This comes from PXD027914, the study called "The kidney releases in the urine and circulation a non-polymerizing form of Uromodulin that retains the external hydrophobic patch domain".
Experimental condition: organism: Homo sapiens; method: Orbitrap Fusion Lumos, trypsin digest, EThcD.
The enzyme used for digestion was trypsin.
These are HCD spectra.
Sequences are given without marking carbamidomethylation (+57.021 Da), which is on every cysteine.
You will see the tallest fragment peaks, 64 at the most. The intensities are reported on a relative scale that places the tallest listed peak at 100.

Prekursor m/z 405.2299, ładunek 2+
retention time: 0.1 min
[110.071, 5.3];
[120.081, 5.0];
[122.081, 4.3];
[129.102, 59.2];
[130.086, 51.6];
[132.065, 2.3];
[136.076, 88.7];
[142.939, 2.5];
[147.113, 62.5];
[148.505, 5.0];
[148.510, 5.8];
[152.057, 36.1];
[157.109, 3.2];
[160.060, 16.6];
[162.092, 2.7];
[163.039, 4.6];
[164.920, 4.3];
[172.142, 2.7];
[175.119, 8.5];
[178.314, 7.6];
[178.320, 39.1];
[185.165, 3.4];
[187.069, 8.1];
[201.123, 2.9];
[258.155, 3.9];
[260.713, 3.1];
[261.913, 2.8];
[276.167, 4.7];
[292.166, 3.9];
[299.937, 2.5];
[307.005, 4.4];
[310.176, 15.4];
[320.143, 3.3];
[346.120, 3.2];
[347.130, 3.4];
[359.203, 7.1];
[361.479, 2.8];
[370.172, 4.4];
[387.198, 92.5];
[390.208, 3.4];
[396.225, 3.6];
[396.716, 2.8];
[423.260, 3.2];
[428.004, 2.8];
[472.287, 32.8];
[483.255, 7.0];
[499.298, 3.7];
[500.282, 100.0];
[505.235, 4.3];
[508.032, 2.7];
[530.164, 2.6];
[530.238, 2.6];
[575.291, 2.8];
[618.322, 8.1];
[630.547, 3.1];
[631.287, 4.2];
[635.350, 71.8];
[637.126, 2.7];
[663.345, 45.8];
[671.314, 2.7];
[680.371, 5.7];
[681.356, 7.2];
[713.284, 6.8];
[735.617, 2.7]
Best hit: KGSNLYK (likely, 80%) or none of these (unlikely, 20%)
Neutral mass: 808.445 Da
Explained peaks: 129.102 y1-H2O+, 130.086 y1-NH3+, 136.076 imm Y, 147.113 y1+, 292.166 y2-H2O+, 310.176 y2+, 359.203 a4+, 370.172 b4-NH3+, 387.198 b4+, 396.225 prec-H2O++, 396.716 prec-NH3++, 423.260 y3+, 472.287 a5+, 483.255 b5-NH3+, 500.282 b5+, 635.350 a6+, 663.345 b6+, 681.356 y6+